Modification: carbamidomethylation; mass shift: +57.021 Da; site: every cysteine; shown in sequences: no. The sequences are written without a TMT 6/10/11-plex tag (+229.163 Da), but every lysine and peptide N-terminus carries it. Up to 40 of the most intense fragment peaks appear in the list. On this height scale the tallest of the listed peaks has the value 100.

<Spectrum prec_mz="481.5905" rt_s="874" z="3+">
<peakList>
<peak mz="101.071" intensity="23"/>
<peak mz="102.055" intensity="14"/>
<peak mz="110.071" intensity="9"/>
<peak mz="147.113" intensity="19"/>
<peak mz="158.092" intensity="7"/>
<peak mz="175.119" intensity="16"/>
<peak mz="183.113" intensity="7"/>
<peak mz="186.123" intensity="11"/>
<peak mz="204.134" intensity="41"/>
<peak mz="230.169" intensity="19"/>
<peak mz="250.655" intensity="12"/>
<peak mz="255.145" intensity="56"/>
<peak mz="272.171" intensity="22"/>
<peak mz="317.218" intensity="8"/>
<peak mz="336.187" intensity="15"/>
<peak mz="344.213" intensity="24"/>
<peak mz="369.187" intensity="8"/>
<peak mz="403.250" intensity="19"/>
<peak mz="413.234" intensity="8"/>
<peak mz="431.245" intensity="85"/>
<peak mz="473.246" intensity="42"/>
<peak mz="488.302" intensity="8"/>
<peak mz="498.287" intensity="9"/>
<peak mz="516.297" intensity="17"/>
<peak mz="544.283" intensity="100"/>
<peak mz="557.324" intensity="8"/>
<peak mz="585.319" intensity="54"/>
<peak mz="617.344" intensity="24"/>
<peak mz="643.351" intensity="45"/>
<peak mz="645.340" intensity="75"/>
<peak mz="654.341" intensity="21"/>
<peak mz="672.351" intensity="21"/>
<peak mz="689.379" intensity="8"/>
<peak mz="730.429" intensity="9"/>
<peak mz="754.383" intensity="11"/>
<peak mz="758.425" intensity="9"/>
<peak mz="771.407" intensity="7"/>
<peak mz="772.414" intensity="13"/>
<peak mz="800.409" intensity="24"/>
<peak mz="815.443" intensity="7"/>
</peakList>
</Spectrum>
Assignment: NSPGSQVASNPR, 99%
Modifications: only the fixed ones
Matched intensity: 68%
Bonds covered: 9 of 11
Species: Homo sapiens
Measured neutral mass: 1441.750 Da
Order not shown by the fragments: P3-G4, S9-N10
Interpreted peaks: imm. Q (101.07) | y1-NH3+ (158.09) | y1+ (175.12) | tag ion (230.17) | y2-NH3+ (255.15) | y2+ (272.17) | b1+ (344.21) | y3-NH3+ (369.19) | a2+ (403.25) | b2-H2O+ (413.23) | b2+ (431.25) | y4+ (473.25) | y5+ (544.28) | a4+ (557.32) | b4+ (585.32) | y6+ (643.35) | b5-H2O+ (654.34) | b5+ (672.35) | y7-NH3+ (754.38) | y7+ (771.41) | a6+ (772.41) | b6+ (800.41)

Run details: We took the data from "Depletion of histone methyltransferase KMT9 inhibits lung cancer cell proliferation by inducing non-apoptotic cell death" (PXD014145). The sample comes from Homo sapiens. Sample details: strain: A549; material: cells; time: 3 days after transfection; medium: DMEM with 10% fetal calf serum; mixed conditions: siControl and siKMT9alpha knock-down, 4 replicates each. The digest was prepared with trypsin. The peptide ions were fragmented by HCD; the mass spectrometer was Q Exactive.